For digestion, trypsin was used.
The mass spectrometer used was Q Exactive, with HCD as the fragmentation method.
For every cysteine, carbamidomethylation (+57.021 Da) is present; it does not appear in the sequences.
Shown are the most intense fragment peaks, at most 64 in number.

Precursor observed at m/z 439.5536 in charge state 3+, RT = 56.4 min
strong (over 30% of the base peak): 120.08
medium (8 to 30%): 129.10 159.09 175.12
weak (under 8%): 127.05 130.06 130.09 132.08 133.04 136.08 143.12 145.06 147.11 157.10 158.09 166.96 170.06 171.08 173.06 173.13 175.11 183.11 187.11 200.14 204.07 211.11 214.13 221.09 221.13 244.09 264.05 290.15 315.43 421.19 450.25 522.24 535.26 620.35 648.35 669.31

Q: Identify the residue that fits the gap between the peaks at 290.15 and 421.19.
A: A difference of 131.04 is observed; it matches methionine (M), residue mass 131.04.

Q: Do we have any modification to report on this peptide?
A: No modification to report.

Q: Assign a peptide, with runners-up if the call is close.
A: GRYGTLFTMDR
ID confidence: near certain, 99%
Competing matches: none close

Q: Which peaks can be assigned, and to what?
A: immonium F (120.08), immonium Y (136.08), y1-NH3 (158.09), y1 (175.12), b2 (214.13), internal YG (221.09), y2 (290.15), y3 (421.19), y4 (522.24), b5 (535.26), a6 (620.35), b6 (648.35), y5 (669.31)

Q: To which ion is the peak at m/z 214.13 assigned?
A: The ion at m/z 214.13 is b2, corresponding to the first 2 residues (GR), charge 1+.

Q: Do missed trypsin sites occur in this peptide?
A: Count: 1. Location: after R2.